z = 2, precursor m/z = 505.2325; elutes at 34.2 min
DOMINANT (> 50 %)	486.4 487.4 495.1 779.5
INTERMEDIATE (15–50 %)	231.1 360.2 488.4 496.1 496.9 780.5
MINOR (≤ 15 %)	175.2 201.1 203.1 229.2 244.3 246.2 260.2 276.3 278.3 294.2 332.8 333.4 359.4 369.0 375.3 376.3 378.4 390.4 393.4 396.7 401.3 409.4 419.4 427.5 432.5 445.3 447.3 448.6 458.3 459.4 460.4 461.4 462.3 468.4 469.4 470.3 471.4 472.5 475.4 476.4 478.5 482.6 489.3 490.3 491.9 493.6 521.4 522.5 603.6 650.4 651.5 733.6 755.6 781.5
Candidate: NDYEELAR
Est. probability: 99%
Close rivals: none in contention
Molecular formula: C42H64N12O17
Error: -0.8 ppm
Matched intensity: 14%
Organism: Homo sapiens
Measured neutral mass: 1008.450 Da
Ions assigned: 175.2 y1, 229.2 y2-17, 246.2 y2, 359.4 y3, 375.3 b3-18, 376.3 b3-17, 393.4 b3, 470.3 y4-18, 488.4 y4, 489.3 y4+i

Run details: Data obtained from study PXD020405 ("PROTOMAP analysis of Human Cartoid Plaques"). Sample: Homo sapiens. Protein cleavage by trypsin. Peptides were fragmented with CID. Fragment m/z values are accurate only to about 0.5.